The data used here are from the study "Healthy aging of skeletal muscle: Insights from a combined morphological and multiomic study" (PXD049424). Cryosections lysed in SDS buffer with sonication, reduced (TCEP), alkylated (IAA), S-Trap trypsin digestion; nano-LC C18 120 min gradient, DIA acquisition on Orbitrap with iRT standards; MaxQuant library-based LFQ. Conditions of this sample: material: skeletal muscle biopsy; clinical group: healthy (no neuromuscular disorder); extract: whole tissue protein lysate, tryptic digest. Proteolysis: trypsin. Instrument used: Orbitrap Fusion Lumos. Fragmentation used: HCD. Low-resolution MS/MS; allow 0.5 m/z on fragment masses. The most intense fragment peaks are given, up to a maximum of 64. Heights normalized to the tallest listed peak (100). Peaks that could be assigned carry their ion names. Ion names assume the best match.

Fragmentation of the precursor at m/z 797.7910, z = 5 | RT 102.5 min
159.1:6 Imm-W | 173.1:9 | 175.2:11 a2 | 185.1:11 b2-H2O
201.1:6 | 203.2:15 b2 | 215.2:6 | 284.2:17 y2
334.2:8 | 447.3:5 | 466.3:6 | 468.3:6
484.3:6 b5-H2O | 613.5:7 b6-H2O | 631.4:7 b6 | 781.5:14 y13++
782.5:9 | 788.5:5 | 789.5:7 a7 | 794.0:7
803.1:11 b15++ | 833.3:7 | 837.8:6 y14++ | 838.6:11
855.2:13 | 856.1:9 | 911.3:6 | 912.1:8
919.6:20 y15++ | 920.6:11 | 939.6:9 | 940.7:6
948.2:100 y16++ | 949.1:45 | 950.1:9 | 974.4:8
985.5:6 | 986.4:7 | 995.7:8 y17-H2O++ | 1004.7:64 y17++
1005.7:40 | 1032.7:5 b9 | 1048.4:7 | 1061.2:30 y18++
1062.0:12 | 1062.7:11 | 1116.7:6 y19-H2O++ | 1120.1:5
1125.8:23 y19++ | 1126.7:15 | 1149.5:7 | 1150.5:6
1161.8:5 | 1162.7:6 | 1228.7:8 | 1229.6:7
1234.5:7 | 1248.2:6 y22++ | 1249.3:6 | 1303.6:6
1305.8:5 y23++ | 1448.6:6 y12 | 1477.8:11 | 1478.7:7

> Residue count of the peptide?
35 amino acid residues.

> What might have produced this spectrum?
TTVSLEWSKPVFDGGMEIIGYIIEM[Oxidation]CKADLGDWHK, 98%

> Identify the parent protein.
Titin (TTN, Q8WZ42), residues 29195 to 29229.

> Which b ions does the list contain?
b2, b6, b9 and b15.

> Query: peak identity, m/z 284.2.
At m/z 284.2 the ion is y2, which denotes the last 2 residues (HK), charge 1+.

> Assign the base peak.
That peak, m/z 948.2, is y16++: the last 16 residues (GYIIEMCKADLGDWHK), charge 2+.